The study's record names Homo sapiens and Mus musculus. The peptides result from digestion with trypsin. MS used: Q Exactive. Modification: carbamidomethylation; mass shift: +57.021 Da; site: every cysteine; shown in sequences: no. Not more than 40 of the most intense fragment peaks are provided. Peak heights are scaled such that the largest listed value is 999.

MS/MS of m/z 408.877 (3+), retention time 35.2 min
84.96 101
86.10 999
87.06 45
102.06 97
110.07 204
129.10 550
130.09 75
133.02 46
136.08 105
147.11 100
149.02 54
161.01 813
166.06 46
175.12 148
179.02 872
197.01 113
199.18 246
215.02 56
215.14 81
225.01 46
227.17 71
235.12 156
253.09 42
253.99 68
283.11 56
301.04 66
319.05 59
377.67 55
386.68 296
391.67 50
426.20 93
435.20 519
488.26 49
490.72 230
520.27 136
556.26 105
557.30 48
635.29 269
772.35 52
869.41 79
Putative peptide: ILEPHN(+0.98)GKCR (0.99)
Mods: deamidation on N6
Matched intensity: 50%
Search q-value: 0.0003
Fragment ions: imm L/I = 86.10; imm E = 102.06; imm H = 110.07; y1 = 175.12; a2 = 199.18; b2 = 227.17; int PH = 235.12; int HN(+0.98) = 253.09; y6(2+) = 386.68; y7(2+) = 435.20; y8-H2O(2+) = 490.72; y4 = 520.27; y9(2+) = 556.26; y5 = 635.29; y6 = 772.35; y7 = 869.41